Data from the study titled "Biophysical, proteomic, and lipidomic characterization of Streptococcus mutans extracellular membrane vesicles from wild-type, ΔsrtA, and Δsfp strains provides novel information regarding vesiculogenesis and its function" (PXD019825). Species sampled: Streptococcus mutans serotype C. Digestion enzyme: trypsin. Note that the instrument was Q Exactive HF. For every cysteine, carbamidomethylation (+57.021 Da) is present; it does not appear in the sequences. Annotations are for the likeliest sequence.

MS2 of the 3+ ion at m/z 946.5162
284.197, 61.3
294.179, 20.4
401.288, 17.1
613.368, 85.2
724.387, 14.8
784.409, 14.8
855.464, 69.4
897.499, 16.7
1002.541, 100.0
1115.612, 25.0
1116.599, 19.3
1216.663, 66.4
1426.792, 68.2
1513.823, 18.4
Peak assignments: 401.288 is y3, 613.368 is y5, 855.464 is y7, 1002.541 is y8, 1115.612 is y9, 1216.663 is y10, 1426.792 is y12, 1513.823 is y13, 284.197 is b3, 784.409 is b8, 897.499 is b9, 724.387 is y6-NH3
Putative peptide: ALVISDGQILADQSPITLFNQPDILR
Probability correct: 0.90
Modifications: none | Chemical formula: C127H209N33O40 | Calculated mass: 2836.5335 Da | Matched intensity: 93% | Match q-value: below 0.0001 | Protein match: Putative ABC transporter ATP-binding protein SMU_1934c (sdcBA, Q93D97)